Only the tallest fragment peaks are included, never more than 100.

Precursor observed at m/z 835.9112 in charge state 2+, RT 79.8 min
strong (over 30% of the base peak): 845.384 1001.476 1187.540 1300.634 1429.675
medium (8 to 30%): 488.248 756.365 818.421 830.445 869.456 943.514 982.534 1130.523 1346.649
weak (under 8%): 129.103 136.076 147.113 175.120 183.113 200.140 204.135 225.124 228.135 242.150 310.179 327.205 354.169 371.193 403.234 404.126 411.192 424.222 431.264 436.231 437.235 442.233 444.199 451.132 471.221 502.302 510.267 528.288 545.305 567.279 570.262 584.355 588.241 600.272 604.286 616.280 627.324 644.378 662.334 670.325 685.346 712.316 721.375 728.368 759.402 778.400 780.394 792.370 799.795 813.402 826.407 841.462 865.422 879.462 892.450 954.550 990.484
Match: LQELGEGVPMEPSER, probability 99%
Modified residues: none
Chemical formula: C70H115N19O26S
Calculated mass: 1669.7981 Da
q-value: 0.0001
Protein: Dynamin-like protein, putative (BN1205_058930, B9Q341)
Protein's organism: Toxoplasma gondii
Order taken from the database: L1-Q2, G7-V8, P9-E11, P12-E14
Peak assignments:
y1: 175.120
b2-NH3: 225.124
b2: 242.150
b3-NH3: 354.169
b3: 371.193
y4-NH3: 471.221
y4: 488.248
y7: 845.384
y9: 1001.476
y10: 1130.523
y11: 1187.540
y12: 1300.634
y13: 1429.675

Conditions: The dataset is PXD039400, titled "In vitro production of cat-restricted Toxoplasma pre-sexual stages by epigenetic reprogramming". The study covers Homo sapiens and Toxoplasma gondii RH. Sample details: strain: RH AP2XII-1 mAID / AP2XI-2 mAID; material: infected human foreskin fibroblast cells; genotype: AP2XII-1 and AP2XI-2 conditional double knockdown (auxin-inducible degron); treatment: indole-3-acetic acid (AP2 depletion); time: 48 h; medium: DMEM with 10% fetal bovine serum. The digest was prepared with trypsin. What were the spectra measured on? Q Exactive HF.